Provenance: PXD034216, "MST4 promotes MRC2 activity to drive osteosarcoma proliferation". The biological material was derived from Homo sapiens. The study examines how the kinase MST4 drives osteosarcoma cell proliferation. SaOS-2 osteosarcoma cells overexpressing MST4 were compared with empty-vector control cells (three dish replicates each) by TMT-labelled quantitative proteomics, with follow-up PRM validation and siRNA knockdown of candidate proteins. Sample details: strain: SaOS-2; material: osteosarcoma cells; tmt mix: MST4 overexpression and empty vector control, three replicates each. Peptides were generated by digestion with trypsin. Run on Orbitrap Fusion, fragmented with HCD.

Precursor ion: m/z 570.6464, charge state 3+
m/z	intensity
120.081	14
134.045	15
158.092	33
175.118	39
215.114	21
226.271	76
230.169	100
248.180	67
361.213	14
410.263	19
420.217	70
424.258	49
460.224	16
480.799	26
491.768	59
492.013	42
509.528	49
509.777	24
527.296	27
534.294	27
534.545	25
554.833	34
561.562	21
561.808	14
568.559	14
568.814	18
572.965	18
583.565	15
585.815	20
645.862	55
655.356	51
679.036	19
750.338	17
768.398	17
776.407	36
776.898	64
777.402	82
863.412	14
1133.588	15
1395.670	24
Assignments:
y1 +R	175.118
y4 +STG	420.217
y7 +SQD	750.338
y8 +L	863.412
b1 +[+229.1629]-M	361.213
b3++ +K[+229.1629]E	424.258
b4++ +L	480.799
b7++ +SQD	645.862
b10++ +STG	768.398
y1-NH3	158.092
y2-NH3	215.114
intact tag	230.169
Candidates:
1) [+229.1629]-MK[+229.1629]ELSQDSTGR - 99%
Molecular formula: C65[13C]8H126N18[15N]2O24S
Monoisotopic mass: 1708.9184 Da
Share of listed intensity explained: 33%
Backbone bonds with an ion: 5 of 10
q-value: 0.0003
Taxon: Homo sapiens
Order taken from the database: K2-E3, S5-D7, S8-G10